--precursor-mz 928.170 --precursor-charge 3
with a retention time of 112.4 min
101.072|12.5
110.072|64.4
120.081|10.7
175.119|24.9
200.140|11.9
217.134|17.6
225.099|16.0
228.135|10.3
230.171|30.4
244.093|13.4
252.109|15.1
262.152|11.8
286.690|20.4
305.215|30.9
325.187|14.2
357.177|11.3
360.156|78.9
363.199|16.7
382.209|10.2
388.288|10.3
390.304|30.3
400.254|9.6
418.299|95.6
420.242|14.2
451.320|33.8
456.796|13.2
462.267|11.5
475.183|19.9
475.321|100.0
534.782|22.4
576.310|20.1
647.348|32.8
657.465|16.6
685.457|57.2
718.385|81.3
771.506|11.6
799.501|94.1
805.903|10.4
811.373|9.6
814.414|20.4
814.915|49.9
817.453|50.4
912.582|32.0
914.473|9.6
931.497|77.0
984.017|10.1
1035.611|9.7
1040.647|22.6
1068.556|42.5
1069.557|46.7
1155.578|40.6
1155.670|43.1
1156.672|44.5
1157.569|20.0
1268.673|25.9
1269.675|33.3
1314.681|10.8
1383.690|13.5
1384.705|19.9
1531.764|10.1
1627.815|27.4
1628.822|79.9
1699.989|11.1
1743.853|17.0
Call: (tmtpro)-LGPLNLQDPFDLSHNVAANVTSR
Conf.: 99%
PTMs: a TMTpro tag on the N-terminus
Theoretical neutral mass: 2781.4734 Da
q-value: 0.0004
Precursor neutral mass: 2781.488 Da
Order taken from the database: P3-L4, P9-F10
Interpreted peaks: immonium Q 101.072; immonium H 110.072; immonium F 120.081; y1 175.119; LN-CO internal 200.140; SH internal 225.099; LN internal 228.135; QD internal 244.093; HN internal 252.109; y2 262.152; cleaved tag 305.215; PLN internal 325.187; LQD internal 357.177; DPF internal 360.156; y3 363.199; GPLN internal 382.209; a1 390.304; b1 418.299; y4 462.267; DPFD internal 475.183; b2 475.321; y10²⁺ 534.782; y5 576.310; y6 647.348; a4 657.465; b4 685.457; y7 718.385; a5 771.506; b5 799.501; y15-NH3²⁺ 805.903; y15²⁺ 814.414; y8 817.453; b6 912.582; y9-NH3 914.473; y9 931.497; b7 1040.647; y10 1068.556; y10 M+1 1069.557; y11 1155.578; b8 1155.670; b8 M+1 1156.672; y12 1268.673; y12 M+1 1269.675; y13 1383.690; y13 M+1 1384.705; y15 1627.815

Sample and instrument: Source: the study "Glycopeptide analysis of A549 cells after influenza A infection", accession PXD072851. Conditions of this sample: organism: Homo sapiens; influenza A virus; strain: A549; material: cells; fraction: F13. The protease used was trypsin. The method of fragmentation was HCD.